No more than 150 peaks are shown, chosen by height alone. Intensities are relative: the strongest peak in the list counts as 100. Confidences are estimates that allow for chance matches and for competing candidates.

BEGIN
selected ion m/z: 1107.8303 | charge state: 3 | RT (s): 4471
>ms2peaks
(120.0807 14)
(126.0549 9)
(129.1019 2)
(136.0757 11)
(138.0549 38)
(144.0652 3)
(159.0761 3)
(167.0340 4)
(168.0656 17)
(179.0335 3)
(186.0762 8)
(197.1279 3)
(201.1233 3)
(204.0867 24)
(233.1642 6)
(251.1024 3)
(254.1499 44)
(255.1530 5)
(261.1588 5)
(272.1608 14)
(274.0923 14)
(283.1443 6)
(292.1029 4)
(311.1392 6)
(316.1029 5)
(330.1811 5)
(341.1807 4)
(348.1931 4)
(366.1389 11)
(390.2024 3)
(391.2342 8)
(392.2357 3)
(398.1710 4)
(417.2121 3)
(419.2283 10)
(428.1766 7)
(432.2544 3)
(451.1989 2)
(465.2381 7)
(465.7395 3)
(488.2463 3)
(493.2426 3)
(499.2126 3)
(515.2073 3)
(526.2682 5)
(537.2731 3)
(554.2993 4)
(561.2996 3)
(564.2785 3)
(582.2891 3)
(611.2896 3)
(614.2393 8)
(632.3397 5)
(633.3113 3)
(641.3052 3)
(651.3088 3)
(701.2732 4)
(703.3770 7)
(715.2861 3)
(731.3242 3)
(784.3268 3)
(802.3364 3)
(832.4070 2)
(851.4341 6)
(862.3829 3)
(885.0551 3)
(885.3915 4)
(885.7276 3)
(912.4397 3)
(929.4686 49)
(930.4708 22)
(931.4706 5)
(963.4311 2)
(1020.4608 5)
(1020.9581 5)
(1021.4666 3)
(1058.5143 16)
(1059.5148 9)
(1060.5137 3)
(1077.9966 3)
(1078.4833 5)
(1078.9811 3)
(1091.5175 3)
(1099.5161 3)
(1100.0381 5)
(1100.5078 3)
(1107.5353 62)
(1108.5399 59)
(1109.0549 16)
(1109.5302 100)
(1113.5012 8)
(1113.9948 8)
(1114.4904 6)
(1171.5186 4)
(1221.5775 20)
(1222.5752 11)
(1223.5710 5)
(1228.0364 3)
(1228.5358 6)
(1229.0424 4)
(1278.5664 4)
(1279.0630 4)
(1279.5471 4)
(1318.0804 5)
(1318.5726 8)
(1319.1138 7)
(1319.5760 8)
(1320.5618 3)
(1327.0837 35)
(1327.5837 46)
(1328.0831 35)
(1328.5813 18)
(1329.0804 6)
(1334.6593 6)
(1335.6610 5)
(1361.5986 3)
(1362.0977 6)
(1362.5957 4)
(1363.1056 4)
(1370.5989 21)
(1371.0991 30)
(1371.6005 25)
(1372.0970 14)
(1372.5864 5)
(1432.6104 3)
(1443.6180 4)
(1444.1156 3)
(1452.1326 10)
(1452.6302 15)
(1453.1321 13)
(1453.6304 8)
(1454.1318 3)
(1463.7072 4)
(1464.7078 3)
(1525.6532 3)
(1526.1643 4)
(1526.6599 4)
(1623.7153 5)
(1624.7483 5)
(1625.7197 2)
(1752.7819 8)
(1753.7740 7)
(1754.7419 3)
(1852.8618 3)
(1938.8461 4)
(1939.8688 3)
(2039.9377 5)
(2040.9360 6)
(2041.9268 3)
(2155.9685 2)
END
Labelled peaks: y3 +REK at 432.2544, y4 +E at 561.2996, y5 +A at 632.3397, y6 +A at 703.3770, y7 +E at 832.4070, y8 +P at 929.4686, y8++ at 465.2381, y9 +E at 1058.5143, y10 +Y at 1221.5775, y10++ at 611.2896, y11 +I at 1334.6593, y12 +E at 1463.7072, y13 +C[+57.0215] at 1623.7153, y14 +E at 1752.7819, y16 +SV at 1938.8461, y17 +T at 2039.9377, y17++ at 1020.4608, y18++ +D at 1077.9966, y19++ +A at 1113.5012, y21++ +ND at 1228.0364, y22++ +T at 1278.5664, y23++ +P at 1327.0837, y24++ +S at 1370.5989, y25++ +Y at 1452.1326, y26++ +F at 1525.6532, y28++ +SL at 1625.7197, b2 +AS at 159.0761, b3 +L at 272.1608, b4 +F at 419.2283, b5 +Y at 582.2891, y1-H2O at 129.1019, y8-NH3 at 912.4397, y23-H2O++ at 1318.0804, y24-H2O++ at 1361.5986, y24-NH3++ at 1362.0977, y25-NH3++ at 1443.6180, b3-H2O at 254.1499, b5-H2O at 564.2785, b6-H2O at 651.3088, b10-H2O at 1078.4833, a4 at 391.2342, a5 at 554.2993, internal-SL at 201.1233, internal-LF-CO at 233.1642, internal-YS at 251.1024, internal-LF at 261.1588, internal-FY-CO at 283.1443, internal-FY at 311.1392, internal-SLF-H2O at 330.1811, internal-SLF at 348.1931, internal-FYS at 398.1710, internal-PTND at 428.1766, internal-PTNDA at 499.2126, internal-PTNDAD at 614.2393, immonium F at 120.0807, immonium Y at 136.0757, b3-H2O 13C at 255.1530, a4 13C at 392.2357, y8++ 13C at 465.7395, y8 13C at 930.4708, y8 13C2 at 931.4706, y17++ 13C at 1020.9581, y17++ 13C2 at 1021.4666, y9 13C at 1059.5148, y9 13C2 at 1060.5137, y19++ 13C at 1113.9948, y19++ 13C2 at 1114.4904, y10 13C at 1222.5752, y10 13C2 at 1223.5710, y21++ 13C at 1228.5358, y21++ 13C2 at 1229.0424, y22++ 13C at 1279.0630, y23-H2O++ 13C at 1318.5726, y23++ 13C at 1327.5837, y23++ 13C2 at 1328.0831, y23++ 13C3 at 1328.5813, y11 13C at 1335.6610, y24-NH3++ 13C at 1362.5957, y24-NH3++ 13C2 at 1363.1056, y24++ 13C at 1371.0991, y24++ 13C2 at 1371.6005, y24++ 13C3 at 1372.0970, y25-NH3++ 13C at 1444.1156, y25++ 13C at 1452.6302, y25++ 13C2 at 1453.1321, y25++ 13C3 at 1453.6304, y12 13C at 1464.7078, y26++ 13C at 1526.1643, y26++ 13C2 at 1526.6599, y14 13C at 1753.7740, y17 13C at 2040.9360, y17 13C2 at 2041.9268
Likeliest peptide: ASLFYSPTNDADTSVEC[+57.0215]EIYEPEAAEREK
Assignment confidence: 0.99
Close rivals: none found
PTMs: carbamidomethylation on C17
Formula: C142H213N35O55S
Calculated monoisotopic mass: 3320.4667 Da
Precursor error: +0.7 ppm
Bond coverage: 24 of 28
Precursor neutral mass: 3320.469 Da

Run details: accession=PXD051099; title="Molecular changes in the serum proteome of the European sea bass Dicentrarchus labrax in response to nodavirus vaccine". The analysed material came from Dicentrarchus labrax. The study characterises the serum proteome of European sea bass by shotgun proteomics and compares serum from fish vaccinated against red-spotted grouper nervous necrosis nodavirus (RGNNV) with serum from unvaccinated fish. Conditions of this sample: material: blood serum. The protein sample was treated with trypsin for digestion. The instrument used was Orbitrap Exploris 480.